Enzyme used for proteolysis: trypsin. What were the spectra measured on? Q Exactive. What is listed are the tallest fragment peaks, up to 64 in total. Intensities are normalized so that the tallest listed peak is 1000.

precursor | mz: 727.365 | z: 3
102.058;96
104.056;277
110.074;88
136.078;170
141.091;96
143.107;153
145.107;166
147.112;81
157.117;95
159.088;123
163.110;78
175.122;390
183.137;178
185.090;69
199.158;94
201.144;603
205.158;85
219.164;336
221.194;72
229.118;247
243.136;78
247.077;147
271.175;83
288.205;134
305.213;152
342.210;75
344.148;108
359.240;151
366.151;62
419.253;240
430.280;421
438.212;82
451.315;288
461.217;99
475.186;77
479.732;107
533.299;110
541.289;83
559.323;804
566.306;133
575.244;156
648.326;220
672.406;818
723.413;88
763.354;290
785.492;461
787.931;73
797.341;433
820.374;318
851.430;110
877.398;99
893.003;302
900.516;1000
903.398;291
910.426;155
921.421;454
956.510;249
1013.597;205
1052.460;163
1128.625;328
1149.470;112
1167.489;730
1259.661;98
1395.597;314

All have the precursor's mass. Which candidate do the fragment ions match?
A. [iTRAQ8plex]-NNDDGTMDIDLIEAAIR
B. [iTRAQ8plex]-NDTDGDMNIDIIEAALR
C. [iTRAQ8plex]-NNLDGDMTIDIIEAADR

Option A.

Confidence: 99%
Fragment matches: [(175.122, "y1"), (229.118, "int(DI)"), (243.136, "int(IE)"), (247.077, "int(MD)"), (271.175, "y2-NH3"), (288.205, "y2"), (305.213, "whole tag"), (342.210, "y3-NH3"), (344.148, "int(DID)"), (359.240, "y3"), (419.253, "b1"), (430.280, "y4"), (475.186, "int(MDID)"), (533.299, "b2"), (559.323, "y5"), (648.326, "b3"), (672.406, "y6"), (763.354, "b4"), (785.492, "y7"), (820.374, "b5"), (900.516, "y8"), (903.398, "b6-H2O"), (921.421, "b6"), (1013.597, "y9"), (1052.460, "b7"), (1128.625, "y10"), (1149.470, "b8-H2O"), (1167.489, "b8"), (1259.661, "y11"), (1395.597, "b10")]